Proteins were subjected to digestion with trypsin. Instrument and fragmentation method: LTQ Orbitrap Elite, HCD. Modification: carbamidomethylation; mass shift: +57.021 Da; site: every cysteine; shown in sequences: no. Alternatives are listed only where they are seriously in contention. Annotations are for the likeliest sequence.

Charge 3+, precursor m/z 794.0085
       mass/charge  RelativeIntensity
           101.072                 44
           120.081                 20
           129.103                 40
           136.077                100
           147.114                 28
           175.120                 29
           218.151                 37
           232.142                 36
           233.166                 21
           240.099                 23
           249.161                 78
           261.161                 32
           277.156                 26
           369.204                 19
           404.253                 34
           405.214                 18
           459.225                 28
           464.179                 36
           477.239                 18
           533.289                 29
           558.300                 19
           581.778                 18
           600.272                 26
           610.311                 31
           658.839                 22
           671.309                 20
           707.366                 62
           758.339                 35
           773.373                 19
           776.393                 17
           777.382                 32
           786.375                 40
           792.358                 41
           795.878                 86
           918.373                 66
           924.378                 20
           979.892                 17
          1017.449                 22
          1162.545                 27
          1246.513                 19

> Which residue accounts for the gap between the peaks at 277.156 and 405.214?
They sit 128.058 apart, and that matches glutamine (Q) (residue mass 128.059).

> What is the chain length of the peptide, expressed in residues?
Its length is 20 residues.

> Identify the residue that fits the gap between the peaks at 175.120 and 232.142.
They sit 57.022 apart, and that matches glycine (G) (residue mass 57.021).

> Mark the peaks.
immonium Y (136.077); a2 (249.161); y8 (918.373); immonium Q (101.072); y2 (232.142); y7 (758.339); y1 (175.120); b2 (277.156); y5 (600.272); y9 (1017.449); y6 (671.309); y16^2 (924.378); y11 (1246.513); y3 (369.204); b3 (405.214); y17-NH3^2 (979.892)

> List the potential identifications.
YLQQSQEEQNDVCSACAHGR (prob. 99%)